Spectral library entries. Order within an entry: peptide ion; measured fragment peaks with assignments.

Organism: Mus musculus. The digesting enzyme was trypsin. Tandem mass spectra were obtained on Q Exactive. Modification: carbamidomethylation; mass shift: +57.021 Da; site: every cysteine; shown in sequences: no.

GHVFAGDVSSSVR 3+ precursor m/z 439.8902
	productMz:101.07 | intensity:11
	productMz:102.06 | intensity:9
	productMz:110.07 | intensity:36 | id:imm H
	productMz:120.08 | intensity:73 | id:imm F
	productMz:129.10 | intensity:66
	productMz:136.08 | intensity:63
	productMz:143.12 | intensity:24
	productMz:147.08 | intensity:8
	productMz:147.11 | intensity:22
	productMz:159.08 | intensity:11
	productMz:159.11 | intensity:8 | id:int(VS-28)
	productMz:175.12 | intensity:44 | id:y1
	productMz:178.06 | intensity:10
	productMz:187.11 | intensity:8 | id:int(VS)
	productMz:195.09 | intensity:68 | id:b2
	productMz:207.11 | intensity:10
	productMz:215.14 | intensity:10
	productMz:232.14 | intensity:16
	productMz:237.12 | intensity:33
	productMz:249.16 | intensity:9
	productMz:294.16 | intensity:61 | id:b3
	productMz:340.86 | intensity:8
	productMz:345.87 | intensity:8
	productMz:361.22 | intensity:9 | id:y3
	productMz:448.25 | intensity:34 | id:y4
	productMz:535.28 | intensity:100 | id:y5
	productMz:547.28 | intensity:26
	productMz:616.38 | intensity:9
	productMz:684.31 | intensity:40 | id:b7
	productMz:710.35 | intensity:25
Assignment confidence: 0.99